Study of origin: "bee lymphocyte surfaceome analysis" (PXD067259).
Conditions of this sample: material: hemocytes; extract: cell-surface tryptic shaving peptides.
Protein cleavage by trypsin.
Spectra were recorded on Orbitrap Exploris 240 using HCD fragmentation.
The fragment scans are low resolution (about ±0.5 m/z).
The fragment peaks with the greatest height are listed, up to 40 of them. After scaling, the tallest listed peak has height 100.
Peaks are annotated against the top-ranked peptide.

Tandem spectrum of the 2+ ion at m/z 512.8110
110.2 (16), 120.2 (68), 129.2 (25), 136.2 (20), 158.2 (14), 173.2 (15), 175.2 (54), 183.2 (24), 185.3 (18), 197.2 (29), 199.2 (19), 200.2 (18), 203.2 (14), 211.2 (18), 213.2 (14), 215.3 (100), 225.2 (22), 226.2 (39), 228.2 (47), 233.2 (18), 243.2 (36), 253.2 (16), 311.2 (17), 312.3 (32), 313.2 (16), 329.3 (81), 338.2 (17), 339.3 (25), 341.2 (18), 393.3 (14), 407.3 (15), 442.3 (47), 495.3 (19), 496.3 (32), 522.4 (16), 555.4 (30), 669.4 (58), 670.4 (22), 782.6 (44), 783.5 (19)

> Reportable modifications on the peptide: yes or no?
Negative.

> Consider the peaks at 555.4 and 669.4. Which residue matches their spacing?
The observed gap, 114.0, agrees with the residue mass of asparagine (N), 114.0.

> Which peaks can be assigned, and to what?
y1: 175.2
y3: 329.3
y4: 442.3
y5: 555.4
y6: 669.4
y7: 782.6
b2: 243.2
y1-17: 158.2
y3-18: 311.2
b2-18: 225.2
b3-18: 338.2
a2: 215.3
y6 iso1: 670.4
y7 iso1: 783.5

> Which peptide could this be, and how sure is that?
EILNIIPGR
How sure: 0.99

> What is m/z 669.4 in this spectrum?
m/z 669.4 = y6; the last 6 residues (NIIPGR), charge 1+.

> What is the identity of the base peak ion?
The ion at m/z 215.3 is a2, corresponding to the first 2 residues (EI), charge 1+, minus CO.

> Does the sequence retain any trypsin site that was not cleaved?
Count: 0.

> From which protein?
Transaldolase (LOC413867, A0A7M7GSI8), residues 124 to 132.